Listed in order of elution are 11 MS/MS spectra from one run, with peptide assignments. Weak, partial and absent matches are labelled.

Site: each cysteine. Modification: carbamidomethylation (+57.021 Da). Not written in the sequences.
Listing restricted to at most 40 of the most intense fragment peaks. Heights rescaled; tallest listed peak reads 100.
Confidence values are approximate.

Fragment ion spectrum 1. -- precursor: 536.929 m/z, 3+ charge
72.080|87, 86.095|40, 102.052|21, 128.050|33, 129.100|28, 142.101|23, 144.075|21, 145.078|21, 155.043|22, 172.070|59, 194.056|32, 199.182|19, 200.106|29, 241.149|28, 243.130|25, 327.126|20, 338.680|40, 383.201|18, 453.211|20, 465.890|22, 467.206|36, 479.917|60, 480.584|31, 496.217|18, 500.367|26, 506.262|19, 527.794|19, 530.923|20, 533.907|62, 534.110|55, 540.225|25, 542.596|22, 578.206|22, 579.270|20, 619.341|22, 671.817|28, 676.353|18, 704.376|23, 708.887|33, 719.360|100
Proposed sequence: GNPTVEVDVGLSNGTK with a sodium ion in place of a proton (+21.982 Da); the site is not settled (0.25) / anything else (0.75)
Measured neutral mass: 1607.765 Da
What each peak is:
ion	m/z
immonium V	72.08
immonium L/I	86.10
y1-H2O+	129.10
a2+	144.08
b2-NH3+	155.04
b2+	172.07
y7++	338.68
y5+	506.26
parent-H2O+++	530.92
y6+	619.34
y7+	676.35
y14++	719.36

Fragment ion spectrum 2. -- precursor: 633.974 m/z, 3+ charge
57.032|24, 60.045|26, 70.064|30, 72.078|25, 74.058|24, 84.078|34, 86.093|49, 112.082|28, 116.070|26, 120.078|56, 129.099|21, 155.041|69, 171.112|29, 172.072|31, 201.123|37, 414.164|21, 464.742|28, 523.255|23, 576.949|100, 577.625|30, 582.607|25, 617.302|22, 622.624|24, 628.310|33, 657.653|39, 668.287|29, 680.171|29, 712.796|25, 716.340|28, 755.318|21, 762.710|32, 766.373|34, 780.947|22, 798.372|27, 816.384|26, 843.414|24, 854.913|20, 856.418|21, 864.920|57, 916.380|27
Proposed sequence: not identified
Measured neutral mass: 1898.900 Da

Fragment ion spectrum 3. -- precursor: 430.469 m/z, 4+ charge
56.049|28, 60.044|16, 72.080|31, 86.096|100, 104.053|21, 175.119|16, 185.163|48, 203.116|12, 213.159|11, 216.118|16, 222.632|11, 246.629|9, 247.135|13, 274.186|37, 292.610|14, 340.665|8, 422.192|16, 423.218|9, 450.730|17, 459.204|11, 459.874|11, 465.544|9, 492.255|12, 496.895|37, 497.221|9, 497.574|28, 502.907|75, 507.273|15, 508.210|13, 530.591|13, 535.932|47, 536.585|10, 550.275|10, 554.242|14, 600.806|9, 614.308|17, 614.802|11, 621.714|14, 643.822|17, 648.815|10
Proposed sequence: none found
Measured neutral mass: 1717.847 Da

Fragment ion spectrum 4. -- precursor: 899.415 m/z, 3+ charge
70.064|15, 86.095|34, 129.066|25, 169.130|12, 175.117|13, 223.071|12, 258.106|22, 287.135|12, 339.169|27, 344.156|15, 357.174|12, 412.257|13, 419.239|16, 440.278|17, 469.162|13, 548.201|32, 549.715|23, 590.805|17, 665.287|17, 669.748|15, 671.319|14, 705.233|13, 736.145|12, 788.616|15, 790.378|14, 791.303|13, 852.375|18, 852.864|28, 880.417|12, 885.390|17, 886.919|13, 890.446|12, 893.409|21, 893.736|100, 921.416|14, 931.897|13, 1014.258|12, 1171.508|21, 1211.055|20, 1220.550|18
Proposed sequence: no confident match
Measured neutral mass: 2695.223 Da

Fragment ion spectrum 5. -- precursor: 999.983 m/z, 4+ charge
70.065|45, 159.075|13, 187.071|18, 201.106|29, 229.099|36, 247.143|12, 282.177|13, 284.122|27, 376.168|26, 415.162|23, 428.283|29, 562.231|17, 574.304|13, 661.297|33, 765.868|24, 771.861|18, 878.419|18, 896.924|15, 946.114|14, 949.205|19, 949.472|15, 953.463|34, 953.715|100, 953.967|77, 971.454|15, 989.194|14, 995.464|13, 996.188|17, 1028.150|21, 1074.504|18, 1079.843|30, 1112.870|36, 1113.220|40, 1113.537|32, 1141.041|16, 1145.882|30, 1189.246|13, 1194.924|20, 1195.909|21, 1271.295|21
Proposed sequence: unassigned
Measured neutral mass: 3995.903 Da

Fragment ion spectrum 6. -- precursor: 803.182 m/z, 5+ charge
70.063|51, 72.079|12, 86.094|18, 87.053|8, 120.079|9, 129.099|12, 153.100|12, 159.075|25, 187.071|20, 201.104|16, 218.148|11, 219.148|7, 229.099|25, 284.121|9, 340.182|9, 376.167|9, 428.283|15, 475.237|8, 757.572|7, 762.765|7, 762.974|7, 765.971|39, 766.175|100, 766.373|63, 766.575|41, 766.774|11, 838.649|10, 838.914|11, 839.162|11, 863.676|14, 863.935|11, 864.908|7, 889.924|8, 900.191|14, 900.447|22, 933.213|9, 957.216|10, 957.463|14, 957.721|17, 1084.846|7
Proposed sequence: DAPMFVVGVNEHEYKPELDIVSNASCTTNCLAPLAK + a sodium ion in place of a proton (+21.982 Da) (site open) (0.40) / anything else (0.60)
Measured neutral mass: 4010.874 Da
What each peak is:
ion	m/z
immonium P	70.06
immonium V	72.08
immonium L/I	86.09
immonium F	120.08
a2+	159.08
b2+	187.07
y2+	218.15
b3+	284.12
int(PEL)	340.18
int(PMF)	376.17
y4+	428.28
int(PMFV)	475.24
y29+++	1084.85

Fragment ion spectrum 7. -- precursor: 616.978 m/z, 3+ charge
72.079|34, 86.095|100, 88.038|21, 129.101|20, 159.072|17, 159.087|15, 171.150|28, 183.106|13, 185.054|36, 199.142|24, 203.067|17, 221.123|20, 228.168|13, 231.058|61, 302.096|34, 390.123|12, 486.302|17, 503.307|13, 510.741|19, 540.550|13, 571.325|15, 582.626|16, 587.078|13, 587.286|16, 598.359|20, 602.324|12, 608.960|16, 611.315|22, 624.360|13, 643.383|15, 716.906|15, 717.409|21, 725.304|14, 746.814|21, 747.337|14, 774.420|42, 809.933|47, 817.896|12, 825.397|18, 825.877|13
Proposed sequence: unknown
Measured neutral mass: 1847.912 Da

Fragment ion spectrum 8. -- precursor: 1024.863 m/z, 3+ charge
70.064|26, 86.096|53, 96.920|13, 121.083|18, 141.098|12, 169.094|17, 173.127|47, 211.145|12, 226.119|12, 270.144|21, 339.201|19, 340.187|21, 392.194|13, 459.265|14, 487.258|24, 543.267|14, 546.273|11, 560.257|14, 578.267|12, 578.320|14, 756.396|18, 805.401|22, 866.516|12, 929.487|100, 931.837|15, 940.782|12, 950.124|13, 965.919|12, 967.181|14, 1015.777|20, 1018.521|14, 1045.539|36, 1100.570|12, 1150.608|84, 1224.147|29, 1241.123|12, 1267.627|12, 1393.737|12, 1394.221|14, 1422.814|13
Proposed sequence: no confident match
Measured neutral mass: 3071.567 Da

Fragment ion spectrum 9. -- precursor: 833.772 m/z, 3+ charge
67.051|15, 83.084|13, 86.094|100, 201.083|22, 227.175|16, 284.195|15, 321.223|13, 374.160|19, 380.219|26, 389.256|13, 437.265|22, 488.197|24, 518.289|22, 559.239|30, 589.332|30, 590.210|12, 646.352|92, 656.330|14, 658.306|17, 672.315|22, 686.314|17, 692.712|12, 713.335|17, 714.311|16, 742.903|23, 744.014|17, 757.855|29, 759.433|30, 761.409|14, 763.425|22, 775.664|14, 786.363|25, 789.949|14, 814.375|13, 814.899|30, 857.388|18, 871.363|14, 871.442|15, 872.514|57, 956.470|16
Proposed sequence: not identified
Measured neutral mass: 2498.294 Da

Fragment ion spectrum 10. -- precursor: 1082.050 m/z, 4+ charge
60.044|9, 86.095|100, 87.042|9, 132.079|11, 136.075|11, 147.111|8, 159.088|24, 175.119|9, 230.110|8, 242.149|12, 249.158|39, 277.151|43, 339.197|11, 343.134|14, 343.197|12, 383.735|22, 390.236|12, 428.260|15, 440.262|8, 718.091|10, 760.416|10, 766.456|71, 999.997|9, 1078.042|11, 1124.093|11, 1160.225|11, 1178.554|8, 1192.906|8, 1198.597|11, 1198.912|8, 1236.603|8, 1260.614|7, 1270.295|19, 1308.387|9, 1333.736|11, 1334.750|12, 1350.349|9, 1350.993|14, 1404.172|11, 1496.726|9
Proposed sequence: LYIQTLDPADEDKFDFDILDTTTIWPEDLIPLQPVGR, carrying a sodium ion in place of a proton (+21.982 Da) at an undetermined site (0.40) / anything else (0.60)
Measured neutral mass: 4324.171 Da
What each peak is:
ion	m/z
immonium L/I	86.10
immonium Y	136.08
y1+	175.12
int(IQ)	242.15
a2+	249.16
b2+	277.15
int(IQT)	343.20
y7++	383.74
b3+	390.24
y4+	428.26
y13++	760.42
y7+	766.46
y30+++	1160.23
y31+++	1198.60
y12+	1333.74
y12+ 13C	1334.75
y35+++	1350.35
b25++	1496.73

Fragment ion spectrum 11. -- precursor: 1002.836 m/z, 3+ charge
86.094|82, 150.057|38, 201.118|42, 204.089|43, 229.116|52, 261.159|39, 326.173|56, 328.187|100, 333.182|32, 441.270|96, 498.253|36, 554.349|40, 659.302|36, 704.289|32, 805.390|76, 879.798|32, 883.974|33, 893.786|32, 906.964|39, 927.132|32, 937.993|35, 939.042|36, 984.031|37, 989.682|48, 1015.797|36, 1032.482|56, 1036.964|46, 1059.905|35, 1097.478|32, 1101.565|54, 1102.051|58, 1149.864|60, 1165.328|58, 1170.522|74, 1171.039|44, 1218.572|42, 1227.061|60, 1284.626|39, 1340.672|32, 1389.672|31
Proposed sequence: DLVLLLFETALLTSGFSLDDPNTFGNR plus a potassium ion in place of a proton (+37.956 Da), site not determined (0.40) / anything else (0.60)
Measured neutral mass: 3005.486 Da
What each peak is:
ion	m/z
immonium L/I	86.09
a2+	201.12
b2+	229.12
b3+	328.19
b4+	441.27
b5+	554.35
y7+	805.39
y19++	1032.48
y21++	1170.52
y22-NH3++	1218.57
y22++	1227.06
y25++	1389.67

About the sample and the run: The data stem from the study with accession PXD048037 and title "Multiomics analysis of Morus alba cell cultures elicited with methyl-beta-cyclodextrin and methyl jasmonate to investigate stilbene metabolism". organism=Morus alba. Experimental condition: material: suspension culture cells; extract: total protein, phenol extraction, tryptic digest; treatment: control (unelicited); time: 72 h. Proteins were cut into peptides with trypsin. MS/MS on 6550 iFunnel Q-TOF LC/MS, fragmentation by CID.